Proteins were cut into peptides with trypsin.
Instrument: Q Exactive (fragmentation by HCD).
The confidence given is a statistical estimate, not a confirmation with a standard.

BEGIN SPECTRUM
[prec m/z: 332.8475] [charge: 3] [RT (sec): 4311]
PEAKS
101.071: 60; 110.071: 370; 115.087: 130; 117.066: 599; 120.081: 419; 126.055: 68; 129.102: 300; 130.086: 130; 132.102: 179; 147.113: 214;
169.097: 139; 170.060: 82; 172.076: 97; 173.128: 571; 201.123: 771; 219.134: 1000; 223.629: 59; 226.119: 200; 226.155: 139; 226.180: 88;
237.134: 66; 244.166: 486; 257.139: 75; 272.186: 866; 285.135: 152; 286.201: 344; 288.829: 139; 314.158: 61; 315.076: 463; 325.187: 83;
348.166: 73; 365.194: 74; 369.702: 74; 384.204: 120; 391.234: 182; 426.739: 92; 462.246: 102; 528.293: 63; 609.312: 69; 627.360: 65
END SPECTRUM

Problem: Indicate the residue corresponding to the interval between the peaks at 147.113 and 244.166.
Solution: The peaks are 97.053 apart, matching proline (P) with residue mass 97.053.

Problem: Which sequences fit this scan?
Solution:
1. (cam)-SPQVHFPK 90%

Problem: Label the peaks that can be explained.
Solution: 101.071 [immonium Q], 110.071 [immonium H], 117.066 [a1], 120.081 [immonium F], 129.102 [y1-18], 130.086 [y1-17], 147.113 [y1], 226.155 [y2-18], 244.166 [y2], 325.187 [internal PQV], 365.194 [internal QVH], 369.702 [y6-17^2+], 384.204 [internal VHF], 391.234 [y3], 426.739 [y7^2+], 462.246 [internal PQVH], 528.293 [y4], 609.312 [internal PQVHF], 627.360 [y5]